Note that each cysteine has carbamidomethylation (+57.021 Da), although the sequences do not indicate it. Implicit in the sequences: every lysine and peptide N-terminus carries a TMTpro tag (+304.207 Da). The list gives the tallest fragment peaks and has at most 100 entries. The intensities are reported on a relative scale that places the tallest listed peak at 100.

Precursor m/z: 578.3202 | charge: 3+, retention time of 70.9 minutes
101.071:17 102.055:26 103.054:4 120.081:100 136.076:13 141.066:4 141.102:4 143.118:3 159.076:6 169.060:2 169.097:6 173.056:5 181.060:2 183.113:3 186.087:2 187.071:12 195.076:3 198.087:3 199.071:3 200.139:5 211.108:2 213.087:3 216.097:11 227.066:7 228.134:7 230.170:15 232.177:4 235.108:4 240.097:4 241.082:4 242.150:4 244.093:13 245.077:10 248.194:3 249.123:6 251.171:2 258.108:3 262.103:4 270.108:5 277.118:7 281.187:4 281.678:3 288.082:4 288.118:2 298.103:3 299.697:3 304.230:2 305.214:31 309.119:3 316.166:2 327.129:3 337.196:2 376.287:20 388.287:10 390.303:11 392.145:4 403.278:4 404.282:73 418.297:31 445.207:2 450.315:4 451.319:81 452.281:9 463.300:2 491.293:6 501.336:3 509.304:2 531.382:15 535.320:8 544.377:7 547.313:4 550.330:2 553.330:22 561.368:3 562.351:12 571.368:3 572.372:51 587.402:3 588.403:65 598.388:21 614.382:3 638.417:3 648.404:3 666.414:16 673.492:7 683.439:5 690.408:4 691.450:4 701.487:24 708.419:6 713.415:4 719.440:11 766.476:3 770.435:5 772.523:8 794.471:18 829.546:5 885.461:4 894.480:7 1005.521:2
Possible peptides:
1. VPAFEDGDFK 99%
PTMs: only the fixed ones
Chemical formula: C68[13C]14H123N13[15N]4O23
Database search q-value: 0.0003
Precursor neutral mass: 1731.939 Da
Order taken from the database: none
Explained peaks:
  102.055 imm. E
  120.081 imm. F
  288.082 DGD internal
  299.697 y2++
  305.214 whole tag
  316.166 PAF internal
  376.287 a1+
  392.145 FED internal
  404.282 b1+
  445.207 PAFE internal
  451.319 y1+
  501.336 b2+
  544.377 a3+
  572.372 b3+
  598.388 y2+
  691.450 a4+
  713.415 y3+
  719.440 b4+
  770.435 y4+
  885.461 y5+
Probable second peptide in the scan: LIGLAGETNIQGEEQK (4+), giving b2+ 531.382, b3+ 588.403, b4+ 701.487, y3+ 708.419, b5+ 772.523, b6+ 829.546, y5+ 894.480

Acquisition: The sample is from Arabidopsis thaliana. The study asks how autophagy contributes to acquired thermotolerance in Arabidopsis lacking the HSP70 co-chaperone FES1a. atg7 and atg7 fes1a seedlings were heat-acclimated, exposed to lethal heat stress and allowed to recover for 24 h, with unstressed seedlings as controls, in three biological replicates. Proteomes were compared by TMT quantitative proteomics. Sample conditions: material: seedlings; medium: MS solid medium. Protease: trypsin. The instrument in this experiment was Q Exactive HF; ions were fragmented by HCD.